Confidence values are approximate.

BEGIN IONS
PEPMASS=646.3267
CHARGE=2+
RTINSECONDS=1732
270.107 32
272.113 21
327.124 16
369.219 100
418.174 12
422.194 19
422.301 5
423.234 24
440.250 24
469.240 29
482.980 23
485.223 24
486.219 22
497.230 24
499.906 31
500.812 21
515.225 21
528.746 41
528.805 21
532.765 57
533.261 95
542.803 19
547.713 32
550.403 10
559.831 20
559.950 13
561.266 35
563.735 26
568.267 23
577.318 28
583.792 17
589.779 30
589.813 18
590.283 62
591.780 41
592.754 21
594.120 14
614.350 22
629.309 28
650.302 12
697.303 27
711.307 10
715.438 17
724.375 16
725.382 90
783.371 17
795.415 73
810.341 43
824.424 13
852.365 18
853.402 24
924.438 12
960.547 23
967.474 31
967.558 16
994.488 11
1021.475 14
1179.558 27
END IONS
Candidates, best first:
1. LGGPGDAFHAPPR (prob. 99%)
Formula: C58H86N18O16
Precursor mass error: -6.2 ppm
Explained intensity: 32%
Cleavages seen: 9 of 12
Measured neutral mass: 1290.639 Da
Residues whose order the peaks leave open: G5-D6, P11-R13
Fragment matches: 270.107 internal PGD; 327.124 internal GPGD; 369.219 y3; 423.234 y4-NH3; 440.250 y4; 497.230 b6; 532.765 y10++; 561.266 y11++; 568.267 b7; 577.318 y5; 589.779 y12++; 724.375 y6; 795.415 y7; 967.474 y9

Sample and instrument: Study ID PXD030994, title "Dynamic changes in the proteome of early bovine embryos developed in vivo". Organism of origin: Bos taurus. The study follows proteome changes across preimplantation development of bovine embryos produced in vivo in superovulated, inseminated donor cows. Pools of embryos at successive stages (8-12 cell, morula, compact morula, blastocyst in these runs) were compared by label-free spectral counting, with pairwise comparisons between consecutive stages. Protein digestion was performed with trypsin. What were the spectra measured on? timsTOF Pro.